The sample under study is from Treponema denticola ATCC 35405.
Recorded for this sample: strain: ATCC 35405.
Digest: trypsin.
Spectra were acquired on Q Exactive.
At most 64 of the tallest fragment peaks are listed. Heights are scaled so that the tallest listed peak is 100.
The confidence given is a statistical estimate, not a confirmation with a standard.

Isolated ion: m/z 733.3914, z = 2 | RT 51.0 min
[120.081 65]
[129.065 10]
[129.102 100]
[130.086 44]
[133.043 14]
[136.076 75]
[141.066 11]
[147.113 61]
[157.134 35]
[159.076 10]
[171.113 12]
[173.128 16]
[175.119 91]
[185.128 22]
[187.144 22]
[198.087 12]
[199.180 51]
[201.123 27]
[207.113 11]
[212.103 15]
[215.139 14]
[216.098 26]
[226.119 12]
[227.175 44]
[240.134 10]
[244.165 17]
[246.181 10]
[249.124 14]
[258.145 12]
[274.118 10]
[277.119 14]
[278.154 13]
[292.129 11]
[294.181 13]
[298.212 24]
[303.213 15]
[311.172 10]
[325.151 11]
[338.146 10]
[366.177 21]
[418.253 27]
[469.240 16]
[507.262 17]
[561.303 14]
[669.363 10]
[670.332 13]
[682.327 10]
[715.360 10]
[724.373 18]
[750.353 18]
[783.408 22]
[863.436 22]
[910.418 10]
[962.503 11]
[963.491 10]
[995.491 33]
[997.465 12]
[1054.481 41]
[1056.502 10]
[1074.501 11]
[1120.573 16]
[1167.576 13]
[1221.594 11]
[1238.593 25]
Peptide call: AGSLSAVIAYDSRR
Posterior probability: 0.90
Chemical formula: C62H104N20O21 | Calculated mass: 1464.7685 Da | Precursor mass error: -0.2 ppm | Intensity explained: 26% | Species: Treponema denticola | Residues the ladder does not order: A1-G2, L4-D11, S12-R13
Peak identities:
[120.081 65] ?
[129.065 10] b2
[129.102 100] ?
[130.086 44] ?
[133.043 14] ?
[136.076 75] imm Y
[141.066 11] ?
[147.113 61] ?
[157.134 35] ?
[159.076 10] ?
[171.113 12] ?
[173.128 16] ?
[175.119 91] y1
[185.128 22] ?
[187.144 22] ?
[198.087 12] b3-H2O
[199.180 51] ?
[201.123 27] ?
[207.113 11] ?
[212.103 15] ?
[215.139 14] ?
[216.098 26] b3
[226.119 12] ?
[227.175 44] ?
[240.134 10] GSL-H2O internal
[244.165 17] ?
[246.181 10] ?
[249.124 14] ?
[258.145 12] GSL internal
[274.118 10] ?
[277.119 14] ?
[278.154 13] ?
[292.129 11] ?
[294.181 13] ?
[298.212 24] ?
[303.213 15] ?
[311.172 10] b4-H2O
[325.151 11] ?
[338.146 10] ?
[366.177 21] ?
[418.253 27] y3
[469.240 16] b6-H2O
[507.262 17] ?
[561.303 14] ?
[669.363 10] y12²⁺
[670.332 13] ?
[682.327 10] ?
[715.360 10] ?
[724.373 18] ?
[750.353 18] y6-NH3
[783.408 22] ?
[863.436 22] y7-NH3
[910.418 10] ?
[962.503 11] y8-NH3
[963.491 10] ?
[995.491 33] ?
[997.465 12] ?
[1054.481 41] ?
[1056.502 10] ?
[1074.501 11] ?
[1120.573 16] y10-NH3
[1167.576 13] ?
[1221.594 11] ?
[1238.593 25] ?